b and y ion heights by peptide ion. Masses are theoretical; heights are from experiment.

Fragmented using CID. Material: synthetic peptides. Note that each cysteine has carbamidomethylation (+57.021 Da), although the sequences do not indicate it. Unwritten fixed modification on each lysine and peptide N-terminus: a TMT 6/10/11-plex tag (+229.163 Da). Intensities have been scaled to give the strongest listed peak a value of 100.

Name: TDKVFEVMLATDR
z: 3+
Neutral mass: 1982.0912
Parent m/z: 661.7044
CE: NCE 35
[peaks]
(904.997, 100) = b12++,
(704.899, 77) = b8++,
(769.434, 77) = y11++,
(761.441, 51) = b9++,
(589.845, 49) = b6++,
(446.245, 41) = b2,
(796.960, 32) = b10++,
(590.805, 31) = y10++,
(639.379, 31) = b7++,
(525.323, 27) = b5++,
(706.355, 27) = y6,
(805.424, 24) = y7,
(847.484, 22) = b11++,
(451.789, 21) = b4++,
(575.315, 18) = y5,
(402.255, 15) = b3++,
(1081.535, 13) = y9,
(826.948, 11) = y12++,
(934.466, 11) = y8,
(462.231, 7) = y4,
(1180.603, 5) = y10,
(331.218, 3) = b1,
(231.619, 2) = y4++,
(391.194, 2) = y3,
(803.503, 2) = b3,
(902.571, 2) = b4,
(1049.640, 2) = b5,
(1178.682, 2) = b6,
(1277.751, 2) = b7,
(1652.888, 2) = y12,
(288.161, 1) = y5++,
(541.271, 1) = y9++
//

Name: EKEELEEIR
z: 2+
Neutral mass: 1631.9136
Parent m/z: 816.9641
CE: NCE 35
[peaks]
(1345.725, 100) = b7,
(673.366, 54) = b7++,
(288.203, 49) = y2,
(659.372, 47) = y5,
(1216.682, 45) = b6,
(729.908, 40) = b8++,
(974.556, 39) = b4,
(637.861, 37) = y8++,
(1458.809, 29) = b8,
(845.513, 24) = b3,
(788.415, 23) = y6,
(608.845, 21) = b6++,
(417.246, 20) = y3,
(1274.715, 13) = y8,
(716.471, 12) = b2,
(1087.640, 10) = b5,
(917.457, 9) = y7,
(359.213, 6) = b1,
(487.782, 6) = b4++,
(544.324, 4) = b5++,
(546.288, 4) = y4,
(273.648, 1) = y4++
//

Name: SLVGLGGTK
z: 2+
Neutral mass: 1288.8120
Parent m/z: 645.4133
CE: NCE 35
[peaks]
(761.472, 100) = y6,
(591.366, 66) = y4,
(529.355, 61) = b3,
(430.286, 47) = b2,
(860.540, 41) = y7,
(699.460, 37) = b5,
(586.376, 36) = b4,
(317.202, 23) = b1,
(973.624, 19) = y8,
(534.345, 18) = y3,
(704.450, 18) = y5,
(756.482, 16) = b6,
(376.276, 12) = y1,
(914.551, 10) = b8,
(477.323, 7) = y2,
(813.503, 6) = b7,
(430.774, 4) = y7++
//

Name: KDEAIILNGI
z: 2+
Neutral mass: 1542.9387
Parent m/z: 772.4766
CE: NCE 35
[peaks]
(678.419, 100) = b8++,
(564.855, 74) = b6++,
(621.397, 58) = b7++,
(706.929, 44) = b9++,
(508.313, 37) = b5++,
(587.428, 18) = b1,
(1128.703, 14) = b6,
(1015.619, 13) = b5,
(702.455, 10) = b2,
(416.250, 6) = y4,
(1241.787, 6) = b7,
(642.419, 5) = y6,
(902.535, 4) = b4,
(831.498, 2) = b3,
(303.166, 1) = y3,
(529.334, 1) = y5,
(842.498, 1) = y8
//

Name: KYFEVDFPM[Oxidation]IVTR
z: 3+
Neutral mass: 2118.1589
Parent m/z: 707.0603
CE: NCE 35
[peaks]
(620.853, 100) = b6++,
(513.805, 23) = b4++,
(685.345, 23) = y11++,
(816.431, 23) = b9++,
(879.476, 23) = y7,
(694.387, 15) = b7++,
(449.284, 8) = b3++,
(563.339, 8) = b5++,
(732.407, 8) = y6
//

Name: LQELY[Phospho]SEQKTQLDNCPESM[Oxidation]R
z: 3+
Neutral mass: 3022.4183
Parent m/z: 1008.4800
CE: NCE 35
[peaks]
(1058.042, 100) = b13++,
(909.355, 32) = y7,
(943.987, 27) = b11++,
(1308.127, 18) = b17++,
(829.434, 16) = b9++,
(956.469, 16) = b5,
(1195.079, 14) = b15++,
(1115.064, 12) = b14++,
(1172.544, 12) = b7,
(1300.602, 12) = b8,
(926.448, 11) = y13++,
(990.969, 10) = y14++,
(600.355, 9) = b3,
(471.313, 6) = b2,
(1212.542, 6) = y17++,
(1366.573, 6) = y11,
(635.282, 5) = y5,
(713.440, 5) = b4,
(862.419, 5) = y12++,
(1137.466, 5) = y9,
(343.254, 4) = b1,
(409.186, 4) = y3,
(795.312, 4) = y6,
(1024.382, 4) = y8,
(1156.000, 4) = y16++,
(1425.161, 4) = b19++,
(1265.525, 3) = y10,
(1034.485, 2) = y15++,
(1351.643, 2) = b18++,
(879.958, 1) = b10++,
(1277.064, 1) = y18++,
(1657.860, 1) = b9
//

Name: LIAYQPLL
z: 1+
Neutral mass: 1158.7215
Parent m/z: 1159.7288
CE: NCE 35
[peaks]
(818.497, 100) = b5,
(690.439, 25) = b4,
(1028.634, 25) = b7,
(527.375, 16) = b3,
(456.338, 8) = b2,
(915.550, 4) = b6,
(343.254, 3) = b1,
(817.482, 2) = y7
//

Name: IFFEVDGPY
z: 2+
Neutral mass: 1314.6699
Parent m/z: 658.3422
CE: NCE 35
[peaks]
(865.502, 100) = b5,
(1037.551, 63) = b7,
(766.434, 46) = b4,
(279.134, 42) = y2,
(980.529, 32) = b6,
(451.182, 31) = y4,
(637.391, 20) = b3,
(336.155, 18) = y3,
(550.251, 16) = y5,
(490.323, 10) = b2,
(826.362, 7) = y7,
(343.254, 5) = b1,
(679.293, 5) = y6,
(973.430, 2) = y8
//

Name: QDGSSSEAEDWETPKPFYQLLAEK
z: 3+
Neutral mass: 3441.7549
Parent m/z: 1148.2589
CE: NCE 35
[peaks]
(1104.627, 100) = y14++,
(1235.522, 82) = b10,
(947.066, 68) = y12++,
(1337.767, 65) = y9,
(1053.505, 53) = b15++,
(896.542, 47) = y11++,
(1485.760, 33) = y22++,
(473.256, 28) = b2,
(1550.644, 20) = b12,
(920.416, 16) = b7,
(1120.496, 16) = b9,
(1011.587, 14) = y13++,
(1434.211, 13) = b21++,
(576.355, 12) = y3,
(1377.669, 12) = b20++,
(1651.692, 12) = b13,
(1792.077, 12) = y11,
(376.276, 11) = y1,
(689.440, 11) = y4,
(991.453, 11) = b8,
(1093.646, 11) = y7,
(1543.274, 10) = y23++,
(505.318, 9) = y2,
(802.524, 9) = y5,
(930.582, 9) = y6,
(1321.127, 8) = b19++,
(1421.602, 8) = b11,
(1469.729, 8) = b22++,
(1534.250, 8) = b23++,
(1162.141, 7) = y15++,
(1175.566, 6) = b17++,
(1262.180, 6) = y17++,
(617.309, 5) = b4,
(848.016, 5) = y10++,
(1413.734, 5) = y20++,
(358.229, 4) = b1,
(704.341, 4) = b5,
(791.373, 4) = b6,
(1240.714, 4) = y8,
(1893.125, 4) = y12,
(530.277, 3) = b3,
(1257.097, 3) = b18++,
(1695.025, 3) = y10,
(1102.031, 2) = b16++,
(1226.662, 2) = y16++,
(1326.702, 2) = y18++,
(1370.218, 2) = y19++,
(1457.250, 2) = y21++,
(1748.745, 2) = b14,
(669.387, 1) = y9++
//